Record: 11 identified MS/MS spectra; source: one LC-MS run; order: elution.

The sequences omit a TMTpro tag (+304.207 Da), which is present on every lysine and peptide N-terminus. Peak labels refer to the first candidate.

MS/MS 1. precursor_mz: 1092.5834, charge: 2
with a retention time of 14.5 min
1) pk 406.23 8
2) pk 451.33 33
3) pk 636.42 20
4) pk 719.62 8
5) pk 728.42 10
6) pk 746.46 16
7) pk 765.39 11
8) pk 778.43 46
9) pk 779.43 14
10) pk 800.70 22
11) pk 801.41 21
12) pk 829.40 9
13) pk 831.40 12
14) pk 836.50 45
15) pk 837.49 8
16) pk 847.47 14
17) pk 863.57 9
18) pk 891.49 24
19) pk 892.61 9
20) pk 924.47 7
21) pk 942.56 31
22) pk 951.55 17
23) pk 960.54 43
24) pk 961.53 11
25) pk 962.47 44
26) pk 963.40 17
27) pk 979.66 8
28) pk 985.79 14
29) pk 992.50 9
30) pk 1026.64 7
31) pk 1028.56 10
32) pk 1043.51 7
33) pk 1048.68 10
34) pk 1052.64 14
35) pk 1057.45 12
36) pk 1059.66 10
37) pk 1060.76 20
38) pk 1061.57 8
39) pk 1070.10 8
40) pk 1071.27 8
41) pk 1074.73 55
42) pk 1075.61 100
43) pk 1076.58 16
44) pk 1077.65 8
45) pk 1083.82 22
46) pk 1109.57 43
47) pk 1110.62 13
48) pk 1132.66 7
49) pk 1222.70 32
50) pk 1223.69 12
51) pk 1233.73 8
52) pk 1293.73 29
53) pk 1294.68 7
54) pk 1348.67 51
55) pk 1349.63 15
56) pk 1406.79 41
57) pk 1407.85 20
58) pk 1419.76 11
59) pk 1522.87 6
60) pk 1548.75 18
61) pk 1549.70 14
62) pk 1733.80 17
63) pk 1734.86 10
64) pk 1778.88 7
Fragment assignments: 451.33: y1 +K; 636.42: y3 +GQ; 765.39: y4 +E; 836.50: y5 +A; 951.55: y6 +D; 1052.64: y7 +T; 1109.57: y8 +G; 1222.70: y9 +L; 1293.73: y10 +A; 1406.79: y11 +L; 1778.88: y14 +EQD; 406.23: b1 +T; 778.43: b4 +EQD; 891.49: b5 +L; 962.47: b6 +A; 1075.61: b7 +L; 1132.66: b8 +G; 1233.73: b9 +T; 1348.67: b10 +D; 1419.76: b11 +A; 1548.75: b12 +E; 1733.80: b14 +GQ; 863.57: a5; 1083.82: precursor-H2O++; 779.43: b4 isotope; 837.49: y5 isotope; 892.61: b5 isotope; 963.40: b6 isotope; 1076.58: b7 isotope; 1110.62: y8 isotope; 1223.69: y9 isotope; 1294.68: y10 isotope; 1349.63: b10 isotope; 1407.85: y11 isotope; 1549.70: b12 isotope; 1734.86: b14 isotope
Candidate: TEQDLALGTDAEGQK (prob. 99%)
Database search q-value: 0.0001
Measured neutral mass: 2183.152 Da
Order not fixed by the main ion series: E2-D4, G13-Q14

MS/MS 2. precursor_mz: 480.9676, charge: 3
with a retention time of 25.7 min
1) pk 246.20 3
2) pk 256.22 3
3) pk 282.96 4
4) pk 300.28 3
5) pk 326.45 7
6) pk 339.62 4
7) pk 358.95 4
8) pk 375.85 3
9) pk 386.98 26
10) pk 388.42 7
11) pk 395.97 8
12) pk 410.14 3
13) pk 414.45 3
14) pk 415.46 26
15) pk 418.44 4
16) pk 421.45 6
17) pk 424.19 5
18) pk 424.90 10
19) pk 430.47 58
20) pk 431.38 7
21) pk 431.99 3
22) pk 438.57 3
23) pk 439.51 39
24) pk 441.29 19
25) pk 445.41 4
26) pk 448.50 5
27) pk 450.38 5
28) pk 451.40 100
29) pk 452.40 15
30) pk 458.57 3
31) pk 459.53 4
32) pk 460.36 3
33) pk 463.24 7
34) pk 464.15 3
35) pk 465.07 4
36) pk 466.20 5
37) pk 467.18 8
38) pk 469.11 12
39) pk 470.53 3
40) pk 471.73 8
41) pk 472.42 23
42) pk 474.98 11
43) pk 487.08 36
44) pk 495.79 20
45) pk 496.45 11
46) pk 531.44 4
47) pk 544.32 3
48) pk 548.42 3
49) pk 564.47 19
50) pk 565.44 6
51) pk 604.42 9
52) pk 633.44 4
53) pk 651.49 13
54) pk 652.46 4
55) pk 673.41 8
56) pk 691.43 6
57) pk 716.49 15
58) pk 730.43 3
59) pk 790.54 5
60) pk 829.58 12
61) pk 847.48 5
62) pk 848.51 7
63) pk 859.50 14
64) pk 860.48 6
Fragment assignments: 451.40: y1 +K; 564.47: y2 +L; 651.49: y3 +S; 375.85: y4++ +V; 604.42: b3 +DLA; 691.43: b4 +S; 790.54: b5 +V; 395.97: b5++; 439.51: b6++ +S; 495.79: b7++ +L; 633.44: y3-H2O; 673.41: b4-H2O; 386.98: b5-H2O++; 859.50: b6-H2O; 430.47: b6-H2O++; 487.08: b7-H2O++; 474.98: precursor-H2O+++; 452.40: y1 isotope; 565.44: y2 isotope; 652.46: y3 isotope; 860.48: b6-H2O isotope
Candidate: DLASVSLK (prob. 95%)
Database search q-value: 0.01
Measured neutral mass: 1439.881 Da
Order not fixed by the main ion series: D1-A3

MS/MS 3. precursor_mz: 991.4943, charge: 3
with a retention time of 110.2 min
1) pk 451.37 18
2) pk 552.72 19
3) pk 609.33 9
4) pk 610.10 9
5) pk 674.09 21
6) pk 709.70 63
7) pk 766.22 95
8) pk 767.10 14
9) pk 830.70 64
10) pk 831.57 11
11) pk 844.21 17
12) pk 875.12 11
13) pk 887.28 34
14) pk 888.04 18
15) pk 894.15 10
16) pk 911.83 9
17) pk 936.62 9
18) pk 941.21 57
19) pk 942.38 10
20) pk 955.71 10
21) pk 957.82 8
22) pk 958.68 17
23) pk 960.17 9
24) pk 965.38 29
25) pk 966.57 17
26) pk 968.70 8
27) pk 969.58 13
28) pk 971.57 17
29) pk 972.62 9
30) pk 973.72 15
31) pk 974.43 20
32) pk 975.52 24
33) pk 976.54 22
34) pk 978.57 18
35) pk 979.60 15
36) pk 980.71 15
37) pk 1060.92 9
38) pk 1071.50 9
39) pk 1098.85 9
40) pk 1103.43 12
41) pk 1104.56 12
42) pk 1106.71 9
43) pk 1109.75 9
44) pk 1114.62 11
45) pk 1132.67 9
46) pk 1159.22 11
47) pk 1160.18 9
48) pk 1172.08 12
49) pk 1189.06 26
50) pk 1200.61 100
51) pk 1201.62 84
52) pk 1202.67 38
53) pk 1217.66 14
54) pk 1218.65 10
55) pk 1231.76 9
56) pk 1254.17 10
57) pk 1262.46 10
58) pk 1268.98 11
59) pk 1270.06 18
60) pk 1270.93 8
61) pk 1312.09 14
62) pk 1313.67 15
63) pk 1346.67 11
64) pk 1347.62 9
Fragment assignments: 974.43: y8; 1103.43: y9 +E; 1200.61: y10 +P; 1313.67: y11 +L; 1217.66: b8; 1346.67: b9 +E; 709.70: b10++ +A; 766.22: b11++ +I; 830.70: b12++ +E; 887.28: b13++ +L; 1201.62: y10 isotope; 1218.65: b8 isotope; 1347.62: b9 isotope
Candidate: IENEENAIEAIELPEPEAMELER (prob. 90%)
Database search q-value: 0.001
Measured neutral mass: 2971.461 Da
Order not fixed by the main ion series: I1-I8, P16-R23

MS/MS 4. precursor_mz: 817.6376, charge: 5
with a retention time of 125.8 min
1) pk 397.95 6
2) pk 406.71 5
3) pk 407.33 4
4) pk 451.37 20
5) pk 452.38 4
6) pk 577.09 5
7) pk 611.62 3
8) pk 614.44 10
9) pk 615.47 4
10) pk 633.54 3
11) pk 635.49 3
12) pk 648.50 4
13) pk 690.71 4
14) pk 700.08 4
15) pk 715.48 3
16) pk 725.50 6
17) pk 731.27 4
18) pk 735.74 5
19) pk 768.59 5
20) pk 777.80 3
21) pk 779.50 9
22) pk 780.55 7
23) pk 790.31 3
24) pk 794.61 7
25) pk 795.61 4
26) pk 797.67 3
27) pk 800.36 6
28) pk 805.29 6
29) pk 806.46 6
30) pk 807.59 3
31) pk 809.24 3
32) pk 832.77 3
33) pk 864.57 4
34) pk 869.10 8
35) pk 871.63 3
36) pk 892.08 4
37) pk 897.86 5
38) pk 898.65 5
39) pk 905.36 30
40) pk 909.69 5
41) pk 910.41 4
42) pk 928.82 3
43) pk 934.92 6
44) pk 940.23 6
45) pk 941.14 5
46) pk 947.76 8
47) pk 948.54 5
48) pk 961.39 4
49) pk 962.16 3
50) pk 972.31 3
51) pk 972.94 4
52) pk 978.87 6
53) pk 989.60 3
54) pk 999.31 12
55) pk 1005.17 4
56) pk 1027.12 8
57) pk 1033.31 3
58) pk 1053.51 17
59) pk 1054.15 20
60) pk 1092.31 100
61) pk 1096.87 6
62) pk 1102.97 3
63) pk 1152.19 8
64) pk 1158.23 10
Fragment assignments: 451.37: y1 +K; 614.44: y2 +Y; 715.48: y3 +T; 648.50: b3 +LET; 779.50: b4 +M; 989.60: b6 +PL; 947.76: b13++; 999.31: b20+++; 1053.51: b15++ or b21+++; 452.38: y1 isotope; 615.47: y2 isotope
Candidate: LETMPLYLEDDIRPDIKDDIYDPTYK (prob. 99%)
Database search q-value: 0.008
Measured neutral mass: 4083.152 Da
Order not fixed by the main ion series: L1-T3, P5-L6, Y7-R13, P14-I20, Y21-P23

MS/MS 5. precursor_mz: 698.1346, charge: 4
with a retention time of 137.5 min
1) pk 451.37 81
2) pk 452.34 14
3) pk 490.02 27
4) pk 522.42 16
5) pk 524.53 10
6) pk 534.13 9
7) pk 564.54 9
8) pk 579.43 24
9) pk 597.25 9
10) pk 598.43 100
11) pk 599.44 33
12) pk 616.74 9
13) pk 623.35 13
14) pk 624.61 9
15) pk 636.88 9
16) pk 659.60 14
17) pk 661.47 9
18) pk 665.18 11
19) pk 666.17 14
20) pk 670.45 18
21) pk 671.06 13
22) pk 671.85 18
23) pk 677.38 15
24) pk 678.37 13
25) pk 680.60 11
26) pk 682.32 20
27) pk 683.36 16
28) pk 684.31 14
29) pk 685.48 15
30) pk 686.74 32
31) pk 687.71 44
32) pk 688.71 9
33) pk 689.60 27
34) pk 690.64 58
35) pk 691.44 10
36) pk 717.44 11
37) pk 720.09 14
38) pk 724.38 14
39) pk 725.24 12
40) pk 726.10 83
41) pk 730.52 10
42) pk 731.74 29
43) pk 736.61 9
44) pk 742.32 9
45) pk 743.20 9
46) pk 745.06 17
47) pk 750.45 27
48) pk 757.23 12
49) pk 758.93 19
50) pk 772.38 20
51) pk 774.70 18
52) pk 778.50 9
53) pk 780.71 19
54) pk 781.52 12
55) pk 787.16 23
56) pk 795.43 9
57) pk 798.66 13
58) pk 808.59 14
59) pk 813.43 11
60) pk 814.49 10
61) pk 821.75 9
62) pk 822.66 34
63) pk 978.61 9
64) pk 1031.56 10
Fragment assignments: 451.37: y1 +K; 598.43: y2 +F; 978.61: b6; 690.64: b10++; 726.10: b11++ +A; 774.70: b12++ +P; 798.66: y12++ or y4; 452.34: y1 isotope; 599.44: y2 isotope
Candidate: LYIGNLSENAAPSDLESIFK (prob. 90%)
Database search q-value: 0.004
Measured neutral mass: 2788.509 Da
Order not fixed by the main ion series: L1-L6, S7-A10, S13-I18

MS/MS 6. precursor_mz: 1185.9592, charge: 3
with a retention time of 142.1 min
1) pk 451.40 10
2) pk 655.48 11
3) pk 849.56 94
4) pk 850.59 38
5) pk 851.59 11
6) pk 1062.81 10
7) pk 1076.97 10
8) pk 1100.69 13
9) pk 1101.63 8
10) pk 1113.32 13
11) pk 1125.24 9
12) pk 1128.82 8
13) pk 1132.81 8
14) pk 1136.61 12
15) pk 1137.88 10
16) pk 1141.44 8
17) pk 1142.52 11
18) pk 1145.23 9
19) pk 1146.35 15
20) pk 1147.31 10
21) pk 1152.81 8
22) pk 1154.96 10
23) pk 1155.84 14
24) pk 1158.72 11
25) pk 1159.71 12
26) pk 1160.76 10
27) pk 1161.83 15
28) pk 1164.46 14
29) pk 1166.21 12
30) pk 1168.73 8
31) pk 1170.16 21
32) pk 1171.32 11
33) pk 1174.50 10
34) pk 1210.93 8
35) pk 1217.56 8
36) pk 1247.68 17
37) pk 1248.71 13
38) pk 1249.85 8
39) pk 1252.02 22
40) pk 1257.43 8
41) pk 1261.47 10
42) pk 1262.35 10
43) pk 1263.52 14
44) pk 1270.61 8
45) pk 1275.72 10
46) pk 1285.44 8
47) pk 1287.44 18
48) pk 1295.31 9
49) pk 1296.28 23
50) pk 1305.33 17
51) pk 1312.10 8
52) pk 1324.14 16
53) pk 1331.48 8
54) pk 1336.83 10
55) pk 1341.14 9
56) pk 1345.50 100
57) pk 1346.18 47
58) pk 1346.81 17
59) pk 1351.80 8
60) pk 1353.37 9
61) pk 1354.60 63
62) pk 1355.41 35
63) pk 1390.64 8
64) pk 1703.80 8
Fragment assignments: 451.40: y1 +K; 655.48: y3 +GF; 849.56: y5 +PP; 1136.61: y8 +TSV; 1154.96: y20++; 1285.44: y22++ +LF; 1100.69: b7; 1247.68: b8 +F; 1210.93: b20++; 1261.47: b21++ +T; 1354.60: b23++ +SV; 1345.50: b23-H2O++; 1146.35: b19++ or y20-H2O++; 850.59: y5 isotope; 1101.63: b7 isotope; 1248.71: b8 isotope
Candidate: HGDLLFLFPSSLAGPSSEMETSVPPGFK (prob. 90%)
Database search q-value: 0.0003
Measured neutral mass: 3554.856 Da
Order not fixed by the main ion series: H1-F6, P9-E20, S22-V23, G26-F27

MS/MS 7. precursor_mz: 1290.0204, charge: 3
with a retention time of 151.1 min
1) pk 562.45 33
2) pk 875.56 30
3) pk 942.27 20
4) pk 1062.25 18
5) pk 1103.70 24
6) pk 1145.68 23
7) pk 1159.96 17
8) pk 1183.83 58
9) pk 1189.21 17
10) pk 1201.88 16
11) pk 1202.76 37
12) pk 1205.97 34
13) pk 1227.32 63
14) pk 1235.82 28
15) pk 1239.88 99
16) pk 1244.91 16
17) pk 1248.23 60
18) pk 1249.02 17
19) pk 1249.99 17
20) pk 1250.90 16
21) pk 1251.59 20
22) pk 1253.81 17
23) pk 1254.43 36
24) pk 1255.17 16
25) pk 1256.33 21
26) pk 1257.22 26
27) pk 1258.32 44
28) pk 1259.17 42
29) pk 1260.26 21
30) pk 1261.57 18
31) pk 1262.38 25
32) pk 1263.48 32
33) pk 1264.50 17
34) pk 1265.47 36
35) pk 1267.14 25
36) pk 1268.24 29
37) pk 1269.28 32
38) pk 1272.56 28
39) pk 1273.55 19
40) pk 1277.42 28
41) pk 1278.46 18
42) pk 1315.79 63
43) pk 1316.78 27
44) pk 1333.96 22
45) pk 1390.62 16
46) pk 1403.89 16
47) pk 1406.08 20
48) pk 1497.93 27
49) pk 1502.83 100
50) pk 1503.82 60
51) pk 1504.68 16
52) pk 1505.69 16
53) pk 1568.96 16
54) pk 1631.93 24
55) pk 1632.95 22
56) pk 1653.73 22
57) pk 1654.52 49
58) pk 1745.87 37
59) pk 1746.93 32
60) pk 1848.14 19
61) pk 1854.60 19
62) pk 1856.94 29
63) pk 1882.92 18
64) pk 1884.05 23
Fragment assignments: 1145.68: y9; 1406.08: y11 +FL; 1502.83: y12 +P; 1631.93: y13 +E; 1745.87: y14 +N; 1882.92: y15 +H; 942.27: y15++; 1277.42: y21++; 1333.96: y22++ +L; 1653.73: y28++; 562.45: b3 +GSI; 875.56: b6 +PTD; 1103.70: b8 +VE; 1202.76: b9 +V; 1315.79: b10 +L; 1062.25: b17++; 1183.83: b19++ +NE; 1268.24: y21-H2O++; 1403.89: b23-H2O++; 1316.78: b10 isotope; 1503.82: y12 isotope; 1632.95: y13 isotope; 1746.93: y14 isotope; 1884.05: y15 isotope
Candidate: GSIPTDVEVLPTETEIHNEPFLTLWLTQVER (prob. 90%)
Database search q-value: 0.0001
Measured neutral mass: 3867.039 Da
Order not fixed by the main ion series: G1-I3, P4-D6, V7-E8, P11-I16, F21-L22, T23-R31

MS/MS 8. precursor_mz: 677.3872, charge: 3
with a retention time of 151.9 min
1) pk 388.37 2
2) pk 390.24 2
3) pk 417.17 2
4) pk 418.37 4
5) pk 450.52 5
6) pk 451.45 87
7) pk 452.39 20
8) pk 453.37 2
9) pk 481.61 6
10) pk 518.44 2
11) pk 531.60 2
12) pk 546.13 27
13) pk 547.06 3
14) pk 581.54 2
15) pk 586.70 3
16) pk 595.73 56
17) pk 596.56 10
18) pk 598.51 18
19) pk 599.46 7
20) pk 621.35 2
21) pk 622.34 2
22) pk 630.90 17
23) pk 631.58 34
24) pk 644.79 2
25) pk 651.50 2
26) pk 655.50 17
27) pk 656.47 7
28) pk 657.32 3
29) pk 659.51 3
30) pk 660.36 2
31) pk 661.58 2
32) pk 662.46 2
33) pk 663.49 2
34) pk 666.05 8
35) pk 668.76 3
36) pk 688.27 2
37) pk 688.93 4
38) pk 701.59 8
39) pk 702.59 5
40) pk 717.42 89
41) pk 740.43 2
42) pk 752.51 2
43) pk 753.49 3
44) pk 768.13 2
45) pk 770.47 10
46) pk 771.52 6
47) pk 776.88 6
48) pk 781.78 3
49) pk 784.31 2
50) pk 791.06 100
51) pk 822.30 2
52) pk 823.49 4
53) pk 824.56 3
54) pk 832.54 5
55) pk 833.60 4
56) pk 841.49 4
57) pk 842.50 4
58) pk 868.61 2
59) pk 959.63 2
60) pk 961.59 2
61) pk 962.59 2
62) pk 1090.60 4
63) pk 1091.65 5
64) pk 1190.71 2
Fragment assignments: 451.45: y1 +K; 598.51: y2 +F; 655.50: y3 +G; 770.47: y4 +D; 841.49: y5 +A; 418.37: b1 +I; 531.60: b2 +I; 701.59: b4 +GI; 832.54: b5 +M; 961.59: b6 +E; 1090.60: b7 +E; 546.13: b7++; 595.73: b8++ +V; 630.90: b9++ +A; 752.51: y4-H2O; 753.49: y4-NH3; 452.39: y1 isotope; 599.46: y2 isotope; 656.47: y3 isotope; 771.52: y4 isotope
Candidate: IIGIMEEVADGFK (prob. 99%)
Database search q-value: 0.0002
Measured neutral mass: 2029.140 Da
Order not fixed by the main ion series: G3-I4

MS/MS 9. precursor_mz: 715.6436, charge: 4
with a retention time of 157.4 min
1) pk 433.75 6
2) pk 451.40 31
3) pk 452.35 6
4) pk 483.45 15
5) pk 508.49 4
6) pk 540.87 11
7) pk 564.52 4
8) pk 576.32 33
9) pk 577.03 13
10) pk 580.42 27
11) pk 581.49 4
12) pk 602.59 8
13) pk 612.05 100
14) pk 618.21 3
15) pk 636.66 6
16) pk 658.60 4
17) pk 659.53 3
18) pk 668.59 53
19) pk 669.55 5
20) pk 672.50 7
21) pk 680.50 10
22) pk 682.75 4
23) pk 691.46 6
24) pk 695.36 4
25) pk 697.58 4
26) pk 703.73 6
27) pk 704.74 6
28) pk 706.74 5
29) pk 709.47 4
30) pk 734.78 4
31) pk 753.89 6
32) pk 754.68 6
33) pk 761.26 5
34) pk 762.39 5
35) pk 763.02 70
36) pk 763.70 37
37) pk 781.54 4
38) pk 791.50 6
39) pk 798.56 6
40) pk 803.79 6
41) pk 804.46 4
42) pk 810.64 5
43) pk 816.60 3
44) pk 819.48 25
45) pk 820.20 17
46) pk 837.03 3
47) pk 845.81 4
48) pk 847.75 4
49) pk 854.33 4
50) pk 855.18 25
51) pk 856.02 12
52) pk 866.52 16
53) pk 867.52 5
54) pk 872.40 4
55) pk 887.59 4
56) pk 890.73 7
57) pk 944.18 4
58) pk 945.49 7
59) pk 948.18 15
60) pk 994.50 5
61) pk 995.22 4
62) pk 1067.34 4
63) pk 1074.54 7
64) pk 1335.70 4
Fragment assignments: 451.40: y1 +K; 580.42: y2 +E; 709.47: y3 +E; 872.40: y4 +Y; 763.02: y10++; 819.48: y11++ +L; 855.18: y12++ +A; 890.73: y13++ +A; 948.18: y14++ +D; 680.50: b3 +DLF; 866.52: b5 +GE; 483.45: b6++ +V; 540.87: b7++ +D; 576.32: b8++ +A; 612.05: b9++ +A; 1335.70: b10 +L; 668.59: b10++; 887.59: b14++; 944.18: b15++ +L; 691.46: y3-H2O; 452.35: y1 isotope; 581.49: y2 isotope; 867.52: b5 isotope
Candidate: DLFGEVDAALPLDILTYEEK (prob. 99%)
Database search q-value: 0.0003
Measured neutral mass: 2858.545 Da
Order not fixed by the main ion series: D1-F3, G4-E5, P11-I14

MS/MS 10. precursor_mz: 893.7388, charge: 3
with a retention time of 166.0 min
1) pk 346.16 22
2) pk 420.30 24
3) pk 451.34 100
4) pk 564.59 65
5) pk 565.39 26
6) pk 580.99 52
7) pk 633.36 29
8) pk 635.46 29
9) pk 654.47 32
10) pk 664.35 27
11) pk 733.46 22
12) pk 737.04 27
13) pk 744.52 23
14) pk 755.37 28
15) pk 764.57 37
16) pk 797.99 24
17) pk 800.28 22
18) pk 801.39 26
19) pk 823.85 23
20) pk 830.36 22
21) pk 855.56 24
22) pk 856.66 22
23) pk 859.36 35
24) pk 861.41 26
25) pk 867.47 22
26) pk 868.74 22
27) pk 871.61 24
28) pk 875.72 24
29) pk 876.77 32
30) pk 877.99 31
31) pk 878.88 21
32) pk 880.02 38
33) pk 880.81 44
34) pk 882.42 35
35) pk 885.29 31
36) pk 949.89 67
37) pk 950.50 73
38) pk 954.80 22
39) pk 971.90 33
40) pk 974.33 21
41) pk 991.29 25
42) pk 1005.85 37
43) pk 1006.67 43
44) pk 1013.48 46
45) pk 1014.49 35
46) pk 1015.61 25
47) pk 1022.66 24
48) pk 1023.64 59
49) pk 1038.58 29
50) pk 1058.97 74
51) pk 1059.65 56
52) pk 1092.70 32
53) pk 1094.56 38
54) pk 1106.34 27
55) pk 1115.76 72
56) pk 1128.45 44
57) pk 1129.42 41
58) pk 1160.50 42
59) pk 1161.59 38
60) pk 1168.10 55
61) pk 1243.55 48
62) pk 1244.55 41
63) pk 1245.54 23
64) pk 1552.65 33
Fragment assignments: 346.16: y3 +GNR; 755.37: y6 +DFF; 1128.45: y9 +PFE; 564.59: y9++; 1243.55: y10 +D; 420.30: b1 +D; 664.35: b3 +PF; 1013.48: b6 +SFD; 1160.50: b7 +F; 867.47: y7-NH3; 733.46: b4-H2O; 1014.49: b6 isotope; 1161.59: b7 isotope; 1244.55: y10 isotope
Candidate: DPFSFDFFEDPFEDFFGNR (prob. 90%)
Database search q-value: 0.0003
Measured neutral mass: 2678.195 Da
Order not fixed by the main ion series: P2-F3, S4-D6, F8-E9, P11-E13, D14-F16, G17-R19

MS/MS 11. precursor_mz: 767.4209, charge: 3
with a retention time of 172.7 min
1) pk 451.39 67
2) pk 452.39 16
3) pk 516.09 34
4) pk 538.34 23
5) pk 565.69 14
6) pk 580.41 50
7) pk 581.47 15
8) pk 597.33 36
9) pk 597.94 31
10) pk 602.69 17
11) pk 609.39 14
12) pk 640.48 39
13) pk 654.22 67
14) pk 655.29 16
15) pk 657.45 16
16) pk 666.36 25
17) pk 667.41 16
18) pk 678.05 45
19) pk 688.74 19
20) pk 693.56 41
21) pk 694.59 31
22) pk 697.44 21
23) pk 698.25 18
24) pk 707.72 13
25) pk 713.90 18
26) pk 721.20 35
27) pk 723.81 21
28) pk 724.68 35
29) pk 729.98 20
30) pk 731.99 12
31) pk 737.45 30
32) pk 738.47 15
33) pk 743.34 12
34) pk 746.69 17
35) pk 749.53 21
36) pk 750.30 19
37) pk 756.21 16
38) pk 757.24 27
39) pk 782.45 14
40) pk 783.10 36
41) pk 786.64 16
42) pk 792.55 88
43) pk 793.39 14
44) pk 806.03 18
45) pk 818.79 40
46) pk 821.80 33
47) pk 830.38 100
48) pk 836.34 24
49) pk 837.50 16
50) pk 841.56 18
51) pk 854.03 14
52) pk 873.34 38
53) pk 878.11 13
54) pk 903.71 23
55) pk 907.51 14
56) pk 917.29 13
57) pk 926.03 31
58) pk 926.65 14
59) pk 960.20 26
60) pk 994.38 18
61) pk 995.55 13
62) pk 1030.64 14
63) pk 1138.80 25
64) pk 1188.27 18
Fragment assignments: 451.39: y3 +M[Oxidation]ER; 538.34: y4 +S; 666.36: y5 +Q; 737.45: y6 +A; 836.34: y7 +V; 907.51: y8 +A; 994.38: y9 +S; 721.20: y13++; 1030.64: b7; 654.22: b9++ +YI; 697.44: b10++ +S; 782.45: b12++ +AV; 926.03: b15++ +AQS; 873.34: b14-H2O++; 452.39: y3 isotope; 738.47: y6 isotope; 837.50: y7 isotope; 995.55: y9 isotope
Candidate: LLETVLGYISAVAQSM[Oxidation]ER (prob. 90%)
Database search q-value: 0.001
Measured neutral mass: 2299.241 Da
Order not fixed by the main ion series: L1-V5, L6-G7, Y8-I9, M16-R18

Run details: Taxon: Homo sapiens. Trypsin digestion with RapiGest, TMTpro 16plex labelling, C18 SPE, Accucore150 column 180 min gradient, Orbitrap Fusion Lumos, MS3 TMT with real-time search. Experimental condition: strain: HEK293T; material: cultured cells; extract: AHA-labelled newly synthesized proteins, streptavidin enrichment. Proteins were subjected to digestion with trypsin. The measurements used Orbitrap Fusion Lumos as the mass spectrometer and CID for fragmentation. Fragment m/z values are accurate only to about 0.5.